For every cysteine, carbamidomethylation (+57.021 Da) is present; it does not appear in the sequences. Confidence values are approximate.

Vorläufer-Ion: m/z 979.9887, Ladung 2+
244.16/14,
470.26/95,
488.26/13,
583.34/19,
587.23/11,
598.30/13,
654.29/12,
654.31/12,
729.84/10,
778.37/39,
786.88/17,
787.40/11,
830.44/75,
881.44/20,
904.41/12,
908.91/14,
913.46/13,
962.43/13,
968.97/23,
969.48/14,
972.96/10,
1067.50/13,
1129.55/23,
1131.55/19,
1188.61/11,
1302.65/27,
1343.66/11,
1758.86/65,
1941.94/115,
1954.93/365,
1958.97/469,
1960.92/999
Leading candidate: SLWTQK(+86.04)SENESLPEPK 0.40
Measured neutral mass: 1957.963 Da
Fragment assignments:
244.16 y2
470.26 y4
488.26 b4
583.34 y5
598.30 b5-18
778.37 y13-17^2
830.44 b6
913.46 y8
1129.55 y10
1343.66 y11
1758.86 y14
1958.97 prec

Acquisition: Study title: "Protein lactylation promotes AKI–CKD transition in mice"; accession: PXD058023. Organism: Mus musculus. Experimental condition: material: kidney. Digested with trypsin. Spectra were acquired on timsTOF Pro. These are deconvoluted peaks, so an ion of higher charge, the precursor included, can appear at its 1+ m/z.